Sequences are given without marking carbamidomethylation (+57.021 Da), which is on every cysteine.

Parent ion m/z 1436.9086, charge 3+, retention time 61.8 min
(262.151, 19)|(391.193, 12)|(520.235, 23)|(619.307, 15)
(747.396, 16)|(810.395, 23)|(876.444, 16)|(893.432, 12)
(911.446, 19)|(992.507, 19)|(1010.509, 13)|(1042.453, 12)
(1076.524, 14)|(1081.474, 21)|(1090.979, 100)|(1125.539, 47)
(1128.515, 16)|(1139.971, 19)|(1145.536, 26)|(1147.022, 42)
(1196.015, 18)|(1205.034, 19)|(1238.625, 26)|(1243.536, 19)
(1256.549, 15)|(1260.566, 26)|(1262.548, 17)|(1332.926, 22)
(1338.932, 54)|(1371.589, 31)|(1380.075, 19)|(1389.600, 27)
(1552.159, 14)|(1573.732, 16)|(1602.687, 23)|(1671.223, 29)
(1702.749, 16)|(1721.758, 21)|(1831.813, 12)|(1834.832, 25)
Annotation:
262.15 → y2
391.19 → y3
520.24 → y4
619.31 → y5
747.40 → y6
876.44 → y7
1076.52 → y9
1243.54 → y10
1139.97 → y19^2
810.40 → b7
911.45 → b8
1010.51 → b9
1125.54 → b10
1238.63 → b11
1145.54 → y10-H3PO4
1260.57 → y11-H3PO4
1389.60 → y12-H3PO4
1573.73 → y14-H3PO4
1831.81 → y16-H3PO4
1042.45 → y18-H3PO4^2
1090.98 → y19-H3PO4^2
1205.03 → y21-H3PO4^2
1262.55 → y22-H3PO4^2
893.43 → b8-H2O
992.51 → b9-H2O
Ranked matches:
- SLEETLHTVDLS[+79.9663]S[+79.9663]DDDLPHDEEALEDS[+79.9663]AEEKVEESR, probability 95%
PTMs: phosphorylation on S12, phosphorylation on S13 and phosphorylation on S27
Monoisotopic mass: 4307.7081 Da
Intensity explained: 61%
Backbone bonds with an ion: 14 of 35
Protein: Caveolae-associated protein 2 (CAVIN2, O95810)
Taxon: Homo sapiens
Residues the ladder does not order: S1-H7, S12-L17, P18-D26, A28-E29, S35-R36

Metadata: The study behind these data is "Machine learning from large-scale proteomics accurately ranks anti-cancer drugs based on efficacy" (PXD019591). In terms of species, the sample is from Homo sapiens. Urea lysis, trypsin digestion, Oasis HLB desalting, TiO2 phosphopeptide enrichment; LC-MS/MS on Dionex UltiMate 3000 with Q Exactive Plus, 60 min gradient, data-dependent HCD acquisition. Recorded for this sample: material: cancer cell line. Enzyme: trypsin. Mass spectrometer used: Q Exactive Plus.